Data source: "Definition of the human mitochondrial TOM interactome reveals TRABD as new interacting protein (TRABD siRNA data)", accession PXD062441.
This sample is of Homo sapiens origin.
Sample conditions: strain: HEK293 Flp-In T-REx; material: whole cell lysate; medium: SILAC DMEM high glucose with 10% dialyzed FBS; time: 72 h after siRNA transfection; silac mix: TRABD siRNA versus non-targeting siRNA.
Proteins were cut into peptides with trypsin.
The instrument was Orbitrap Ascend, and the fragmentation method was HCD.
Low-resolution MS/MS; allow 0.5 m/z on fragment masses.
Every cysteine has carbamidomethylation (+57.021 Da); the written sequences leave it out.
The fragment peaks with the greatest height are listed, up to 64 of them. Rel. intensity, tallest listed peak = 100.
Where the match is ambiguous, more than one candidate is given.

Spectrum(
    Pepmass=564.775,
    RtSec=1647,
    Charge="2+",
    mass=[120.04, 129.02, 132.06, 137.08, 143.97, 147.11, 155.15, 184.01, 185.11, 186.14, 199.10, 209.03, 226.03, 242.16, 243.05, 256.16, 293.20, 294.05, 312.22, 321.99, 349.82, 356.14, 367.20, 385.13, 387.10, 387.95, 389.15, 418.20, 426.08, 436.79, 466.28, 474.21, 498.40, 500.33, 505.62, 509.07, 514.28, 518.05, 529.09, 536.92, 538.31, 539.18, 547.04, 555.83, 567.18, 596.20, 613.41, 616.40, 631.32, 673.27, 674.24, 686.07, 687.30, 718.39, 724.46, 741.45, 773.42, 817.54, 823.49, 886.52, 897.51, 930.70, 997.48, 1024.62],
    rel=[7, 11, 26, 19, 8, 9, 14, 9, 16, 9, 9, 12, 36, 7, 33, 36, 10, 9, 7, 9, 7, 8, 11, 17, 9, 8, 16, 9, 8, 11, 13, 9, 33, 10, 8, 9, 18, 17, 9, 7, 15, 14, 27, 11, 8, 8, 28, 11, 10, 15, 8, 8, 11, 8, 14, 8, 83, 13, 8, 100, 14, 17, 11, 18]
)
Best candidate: NQLCDLETK[Label:13C(6)15N(2)]
How sure: 99%
Modified residues: a heavy SILAC label on K9
Calculated mass: 1127.5372 Da
Explained intensity: 45%
Taxon: Homo sapiens
Measured neutral mass: 1127.535 Da
Stretches of unproven order: N1-Q2
Interpreted peaks: 886.52 [y7], 773.42 [y6], 226.03 [b2-NH3], 256.16 [y2], 243.05 [b2], 498.40 [y4], 613.41 [y5], 137.08 [y1-H2O], 385.13 [y3], 155.15 [y1], 997.48 [y8-NH3], 367.20 [y3-H2O], 555.83 [precursor-H2O^2], 631.32 [b5], 356.14 [b3]